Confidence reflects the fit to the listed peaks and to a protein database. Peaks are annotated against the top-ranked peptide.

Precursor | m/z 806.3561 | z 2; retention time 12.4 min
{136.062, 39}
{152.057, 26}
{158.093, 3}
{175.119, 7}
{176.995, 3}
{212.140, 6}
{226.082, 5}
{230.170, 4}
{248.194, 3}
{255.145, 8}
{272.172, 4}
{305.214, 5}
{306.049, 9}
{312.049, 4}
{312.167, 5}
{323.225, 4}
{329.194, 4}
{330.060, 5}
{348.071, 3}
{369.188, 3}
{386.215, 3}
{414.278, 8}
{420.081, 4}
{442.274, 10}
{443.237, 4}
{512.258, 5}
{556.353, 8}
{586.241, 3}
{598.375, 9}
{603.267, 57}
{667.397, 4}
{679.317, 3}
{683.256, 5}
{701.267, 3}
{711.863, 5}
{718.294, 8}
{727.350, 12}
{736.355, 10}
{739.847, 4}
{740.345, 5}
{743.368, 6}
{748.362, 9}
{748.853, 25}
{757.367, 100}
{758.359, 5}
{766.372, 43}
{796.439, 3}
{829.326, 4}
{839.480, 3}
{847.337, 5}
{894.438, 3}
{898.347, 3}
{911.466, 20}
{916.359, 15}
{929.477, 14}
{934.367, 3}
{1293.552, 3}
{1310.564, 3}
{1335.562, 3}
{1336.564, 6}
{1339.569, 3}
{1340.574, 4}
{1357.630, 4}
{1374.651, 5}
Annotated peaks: y1+ +R 175.119; y2+ +P 272.172; y3+ +G 329.194; y4+ +G 386.215; y5+ +G 443.237; y6+ +C[Carbamidomethyl] 603.267; y7+ +D 718.294; y8+ +E 847.337; b1+ +[TMTpro]-H 442.274; b2+ +R 598.375; y1-NH3+ 158.093; y2-NH3+ 255.145; y3-NH3+ 312.167; y4-NH3+ 369.188; y6-NH3+ 586.241; y7-NH3+ 701.267; y8-H2O+ 829.326; y9-H3PO4+ 916.359; b3-H3PO4+ 667.397; b4-H3PO4+ 796.439; b5-H3PO4+ 911.466; a1+ 414.278; precursor-H3PO4++ 757.367; cleaved tag 305.214
Leading candidate: [TMTpro]-HRS[Phospho]EDC[Carbamidomethyl]GGGPR
Confidence: secure
Mods: a TMTpro tag on the N-terminus, phosphorylation on S3 and carbamidomethylation on C6 | Elemental formula: C54[13C]7H100N21[15N]2O24PS | Theoretical neutral mass: 1610.6945 Da | Precursor error: +1.9 ppm | Intensity explained: 48% | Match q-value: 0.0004 | Protein match: Transcription factor 20 (Tcf20, Q9EPQ8) | Precursor neutral mass: 1610.698 Da | Order not shown by the fragments: none

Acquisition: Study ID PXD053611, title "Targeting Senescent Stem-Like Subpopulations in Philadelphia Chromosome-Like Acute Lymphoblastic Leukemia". The sample was taken from Mus musculus. Proteolytic enzyme: trypsin. The instrument was Q Exactive HF, and the fragmentation method was HCD.